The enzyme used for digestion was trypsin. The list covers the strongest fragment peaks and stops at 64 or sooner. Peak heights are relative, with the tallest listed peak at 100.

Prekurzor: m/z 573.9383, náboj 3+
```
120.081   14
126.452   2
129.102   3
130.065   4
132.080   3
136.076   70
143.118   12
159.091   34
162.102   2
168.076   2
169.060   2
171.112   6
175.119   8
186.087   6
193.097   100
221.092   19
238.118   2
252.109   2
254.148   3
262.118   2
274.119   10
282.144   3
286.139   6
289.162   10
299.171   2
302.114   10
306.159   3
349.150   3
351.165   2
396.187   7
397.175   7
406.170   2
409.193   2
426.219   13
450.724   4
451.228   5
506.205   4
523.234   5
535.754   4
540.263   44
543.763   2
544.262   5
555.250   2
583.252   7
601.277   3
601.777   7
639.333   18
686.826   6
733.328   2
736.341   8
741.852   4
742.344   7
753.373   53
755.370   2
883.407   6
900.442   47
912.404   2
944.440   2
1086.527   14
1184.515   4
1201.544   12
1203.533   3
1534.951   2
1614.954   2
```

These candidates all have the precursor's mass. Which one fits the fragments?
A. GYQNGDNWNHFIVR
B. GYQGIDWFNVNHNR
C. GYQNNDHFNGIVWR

GYQGIDWFNVNHNR, labeled B. Ion matches (b and y): 3 for A, 15 for B and 3 for C.

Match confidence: 0.99
Assigned peaks:
120.081	Imm-F
136.076	Imm-Y
143.118	int GI-CO
159.091	Imm-W
171.112	int GI
175.119	y1
186.087	int QG
193.097	a2
221.092	b2
252.109	int NH
262.118	y4-NH3++
274.119	int DW-CO
286.139	int GID
289.162	y2
299.171	int QGI
302.114	int DW
349.150	b3
406.170	b4
409.193	y3-NH3
426.219	y3
450.724	y7++
523.234	y4-NH3
540.263	y4
543.763	y8++
601.277	y9++
639.333	y5
736.341	y6-NH3
741.852	y12-NH3++
753.373	y6
883.407	y7-NH3
900.442	y7
1086.527	y8
1184.515	y9-NH3
1201.544	y9